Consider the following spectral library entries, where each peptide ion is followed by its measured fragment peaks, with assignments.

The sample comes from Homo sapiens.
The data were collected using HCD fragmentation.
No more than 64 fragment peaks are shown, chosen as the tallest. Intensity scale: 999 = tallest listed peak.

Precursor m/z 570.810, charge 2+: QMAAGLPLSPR
[116.071,39]
[120.081,163]
[129.067,41] <internal-AG>
[129.103,45]
[130.065,38]
[136.076,80]
[143.082,38] <internal-AA>
[148.061,43]
[159.078,32]
[159.092,116]
[166.098,37]
[167.082,172]
[175.119,127] <y1>
[184.108,257]
[185.129,39]
[200.103,82] <internal-AAG>
[214.102,224]
[232.111,127] <a2>
[235.107,31]
[242.096,264] <b2-H2O>
[243.079,45] <b2-NH3>
[255.145,32] <y2-NH3>
[260.107,162] <b2>
[272.174,132] <y2>
[286.123,84]
[313.134,141] <b3-H2O>
[313.187,34] <internal-AAGL>
[314.117,356] <b3-NH3>
[314.156,32]
[331.145,188] <b3>
[357.160,38]
[359.204,136] <y3>
[366.180,42]
[384.174,96] <b4-H2O>
[385.154,287] <b4-NH3>
[402.183,33] <b4>
[414.182,99]
[441.196,78] <b5-H2O>
[442.177,999] <b5-NH3>
[448.231,108]
[460.255,152]
[517.275,570]
[526.284,31]
[527.269,42]
[552.321,33] <y5-NH3>
[554.280,74] <b6-H2O>
[555.267,73] <b6-NH3>
[561.810,392] <parent-H2O(2+)>
[616.347,80]
[634.371,37]
[676.817,72]
[682.429,198] <y6>
[683.443,64]
[731.428,44]
[733.356,35]
[739.450,589] <y7>
[752.393,35]
[809.416,44]
[810.485,365] <y8>
[879.450,86]
[881.522,668] <y9>
[909.393,86]
[956.496,35]
[1095.477,41]
Confidence in the match: 0.90

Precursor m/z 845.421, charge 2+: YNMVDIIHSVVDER
[110.072,44] <imm. H>
[120.082,102]
[136.076,240] <imm. Y>
[158.093,16] <y1-NH3>
[175.120,207] <y1>
[191.119,52]
[201.125,28]
[203.123,35] <internal-MV-CO>
[209.031,16]
[219.115,19]
[225.100,18] <internal-HS>
[231.118,15] <internal-MV>
[233.093,100]
[246.092,44] <internal-NM>
[250.121,31] <a2>
[251.151,16] <internal-IH>
[261.089,90] <b2-NH3>
[269.126,34]
[278.115,673] <b2>
[286.154,53] <y2-H2O>
[287.136,37] <y2-NH3>
[304.163,999] <y2>
[316.132,15]
[345.160,42] <internal-NMV>
[346.143,71] <internal-MVD>
[392.130,35] <b3-NH3>
[393.140,17]
[409.157,190] <b3>
[419.190,54] <y3>
[460.188,37] <internal-NMVD>
[463.204,52]
[477.218,17]
[508.226,16] <b4>
[518.259,57] <y4>
[520.255,36]
[538.264,48]
[560.212,27]
[578.233,30]
[588.220,16]
[606.232,41] <b5-NH3>
[617.329,53] <y5>
[623.253,48] <b5>
[637.270,18]
[651.349,28]
[691.321,40]
[692.335,37]
[704.361,277] <y6>
[719.315,18] <b6-NH3>
[736.331,30] <b6>
[764.405,32]
[823.413,45] <y7-H2O>
[824.403,37] <y7-NH3>
[841.421,516] <y7>
[898.409,30]
[954.507,330] <y8>
[986.479,17] <b8>
[1013.430,39]
[1067.593,181] <y9>
[1073.518,37] <b9>
[1165.589,31] <y10-NH3>
[1182.620,293] <y10>
[1281.694,103] <y11>
[1386.668,38] <b12>
[1412.726,42] <y12>
Confidence in the match: 0.99

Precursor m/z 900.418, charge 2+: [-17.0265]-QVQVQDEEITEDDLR
[101.071,251] <imm. Q>
[102.055,14] <imm. E>
[129.066,21]
[134.197,15]
[136.076,17]
[158.093,16] <y1-NH3>
[175.119,93] <y1>
[179.037,15]
[183.113,165] <a2>
[188.176,26]
[200.139,21] <internal-VQ-CO>
[211.009,28]
[211.107,157] <b2>
[228.133,72] <internal-VQ>
[244.092,23] <internal-QD>
[259.089,25] <internal-EE>
[288.203,410] <y2>
[311.170,69] <a3>
[339.166,999] <b3>
[343.159,55] <internal-VQD>
[373.134,27] <internal-QDE>
[391.683,15]
[393.211,20]
[403.228,113] <y3>
[410.239,80] <a4>
[438.232,201] <b4>
[481.345,17]
[484.158,21]
[518.255,78] <y4>
[576.342,18]
[647.294,62] <y5>
[681.319,31] <b6>
[731.320,17] <y6-NH3>
[748.346,265] <y6>
[830.423,22]
[861.422,96] <y7>
[990.461,84] <y8>
[1076.607,18]
[1101.490,71] <y9-H2O>
[1119.504,89] <y9>
[1234.543,182] <y10>
[1344.576,29] <y11-H2O>
[1345.560,72] <y11-NH3>
[1362.600,122] <y11>
[1691.008,19]
Confidence in the match: 0.99

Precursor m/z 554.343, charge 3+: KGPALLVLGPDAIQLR
[120.081,28]
[127.087,99] <internal-GP-CO>
[129.102,47]
[130.087,57]
[136.076,41]
[155.082,71] <internal-GP>
[175.107,32]
[175.119,113] <y1>
[185.092,84] <internal-PD-CO>
[185.165,40] <internal-LV-CO>
[199.181,40] <internal-LL-CO>
[203.102,40]
[213.087,174] <internal-PD>
[213.159,39] <internal-LV>
[226.119,40] <internal-GPA>
[227.175,29] <internal-LL>
[228.135,27]
[270.109,170] <internal-GPD>
[282.181,54] <b6-NH3(2+)>
[284.124,72] <internal-PDA>
[288.203,107] <y2>
[311.208,41]
[313.151,42]
[339.203,84] <internal-GPAL>
[340.234,32]
[341.146,83] <internal-GPDA>
[351.201,27]
[383.192,29] <internal-LGPD>
[391.198,33]
[395.266,51] <internal-PALL>
[397.729,28] <y7-H2O(2+)>
[399.235,34] <y3-NH3>
[406.735,670] <y7(2+)>
[416.262,355] <y3>
[424.294,56]
[426.235,61]
[435.245,130] <y8(2+)>
[452.288,99]
[454.230,28]
[467.298,190] <b5>
[491.789,33] <y9(2+)>
[494.335,47] <internal-PALLV>
[523.362,37]
[529.346,377] <y4>
[551.356,94]
[552.379,56]
[580.382,570] <b6>
[600.384,599] <y5>
[637.404,63]
[651.457,80] <a7>
[664.443,39]
[679.450,999] <b7>
[715.410,578] <y6>
[729.350,75]
[736.471,35]
[764.542,31] <a8>
[792.535,231] <b8>
[812.463,593] <y7>
[842.437,125]
[849.556,247] <b9>
[852.458,31] <y8-NH3>
[869.484,753] <y8>
[955.522,38]
[982.568,163] <y9>
Confidence in the match: 0.99

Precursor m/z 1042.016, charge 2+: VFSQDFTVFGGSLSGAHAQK
[110.072,70] <imm. H>
[120.082,398] <imm. F>
[120.088,40]
[207.114,51] <internal-FS-CO>
[209.105,52] <internal-AH>
[216.099,91] <internal-SQ>
[219.150,298] <a2>
[231.114,65]
[235.109,207] <internal-FS>
[244.095,73] <internal-QD>
[247.146,241] <b2>
[258.146,65] <y2-NH3>
[263.104,93] <internal-DF>
[275.176,68] <y2>
[282.183,60]
[314.100,39]
[319.153,54]
[328.132,55]
[331.126,375] <internal-SQD>
[337.162,82] <internal-HAQ>
[346.143,261]
[346.209,97] <y3>
[354.456,42]
[362.170,49]
[363.166,49] <internal-FSQ>
[414.083,57]
[417.214,62]
[424.195,89]
[445.211,298] <b4-NH3>
[457.174,54]
[460.186,54]
[478.194,258] <internal-FSQD>
[483.272,351] <y4>
[485.987,60]
[532.252,60]
[552.257,48]
[554.311,48] <y5>
[559.258,50] <b5-H2O>
[577.260,75] <b5>
[610.293,60]
[611.331,72] <y6>
[642.283,63]
[660.301,57]
[661.285,57]
[667.321,65]
[698.368,318] <y7>
[738.359,174]
[759.066,50]
[762.348,64]
[796.380,70]
[807.362,84] <b7-H2O>
[811.442,80] <y8>
[885.429,99]
[898.478,79] <y9>
[906.441,89] <b8-H2O>
[955.489,70] <y10>
[984.474,66]
[1012.525,718] <y11>
[1013.512,345]
[1141.581,84] <y12-H2O>
[1159.595,999] <y12>
[1258.656,295] <y13>
[1359.707,283] <y14>
[1506.764,80] <y15>
Confidence in the match: 0.99